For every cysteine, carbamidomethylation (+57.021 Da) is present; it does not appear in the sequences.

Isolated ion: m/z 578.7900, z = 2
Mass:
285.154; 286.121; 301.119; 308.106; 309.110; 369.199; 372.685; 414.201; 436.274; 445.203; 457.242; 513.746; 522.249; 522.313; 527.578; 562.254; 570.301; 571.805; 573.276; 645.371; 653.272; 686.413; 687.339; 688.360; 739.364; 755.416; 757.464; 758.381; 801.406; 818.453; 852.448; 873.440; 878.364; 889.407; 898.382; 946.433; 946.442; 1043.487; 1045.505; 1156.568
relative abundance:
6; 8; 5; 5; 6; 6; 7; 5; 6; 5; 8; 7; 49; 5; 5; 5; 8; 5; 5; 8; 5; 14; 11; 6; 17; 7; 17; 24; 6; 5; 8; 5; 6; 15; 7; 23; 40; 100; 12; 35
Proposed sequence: LPGMATEFYK
Certainty: 0.99
Lower-ranked matches: none in contention
Formula: C54H81N11O15S
Calculated monoisotopic mass: 1155.5634 Da
Mass error: +1.7 ppm
Bond coverage: 6 of 9
Protein match: AMP nucleosidase (amn, Q57EB7)
Taxon: Brucella abortus
What each peak is: 1043.49 y9 | 522.25 y9++ | 1156.57 parent | 758.38 y6 | 946.43 y8 | 889.41 y7 | 687.34 y5 | 286.12 internal PGM | 457.24 y3 | 445.20 y7++

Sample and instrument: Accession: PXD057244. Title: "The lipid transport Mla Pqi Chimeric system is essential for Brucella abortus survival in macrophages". The sample comes from Brucella abortus. The sample: material: cell lysate; extract: Strep-tag affinity pull-down of MpcA (MagStrep XT beads). Proteins were cut into peptides with trypsin. MS used: timsTOF Pro.